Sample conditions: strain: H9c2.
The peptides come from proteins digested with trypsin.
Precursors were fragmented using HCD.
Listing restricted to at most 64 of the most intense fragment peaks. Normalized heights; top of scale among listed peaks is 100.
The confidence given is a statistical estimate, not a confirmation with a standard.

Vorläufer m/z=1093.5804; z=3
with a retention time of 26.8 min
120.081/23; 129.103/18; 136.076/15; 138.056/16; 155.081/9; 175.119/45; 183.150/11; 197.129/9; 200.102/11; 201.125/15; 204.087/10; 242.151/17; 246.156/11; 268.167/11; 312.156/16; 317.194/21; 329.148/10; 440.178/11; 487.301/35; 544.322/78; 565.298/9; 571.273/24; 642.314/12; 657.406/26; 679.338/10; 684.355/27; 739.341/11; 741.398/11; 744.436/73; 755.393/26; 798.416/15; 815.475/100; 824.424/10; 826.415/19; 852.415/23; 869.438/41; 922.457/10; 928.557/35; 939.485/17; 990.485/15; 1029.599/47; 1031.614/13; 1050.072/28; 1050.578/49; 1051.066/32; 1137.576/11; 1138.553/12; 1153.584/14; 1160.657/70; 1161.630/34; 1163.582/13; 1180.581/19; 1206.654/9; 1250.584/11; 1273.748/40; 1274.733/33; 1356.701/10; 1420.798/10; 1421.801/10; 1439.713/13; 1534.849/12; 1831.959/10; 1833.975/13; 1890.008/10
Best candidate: IEEAQLANPDVPLGPAENFLMTLASIGGLAAR, very strong
Modified residues: none | Theoretical neutral mass: 3277.7017 Da | Explained intensity: 69% | Bond coverage: 20 of 31 | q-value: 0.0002
Peaks accounted for: immonium F = 120.081, internal GP = 155.081, y1 = 175.119, internal VP = 197.129, internal AQ = 200.102, internal SI = 201.125, internal QL = 242.151, y2 = 246.156, internal PLG = 268.167, internal PDV = 312.156, y3 = 317.194, internal EAQ = 329.148, y5 = 487.301, y6 = 544.322, internal PLGPAE = 565.298, b5 = 571.273, y7 = 657.406, b6 = 684.355, y8 = 744.436, b7 = 755.393, y9 = 815.475, b8-17 = 852.415, b8 = 869.438, y10 = 928.557, y11 = 1029.599, y21^2 = 1050.072, y21^2+i = 1050.578, y12 = 1160.657, b11 = 1180.581, y13 = 1273.748, y14 = 1420.798, y14+i = 1421.801, y15 = 1534.849, y18 = 1831.959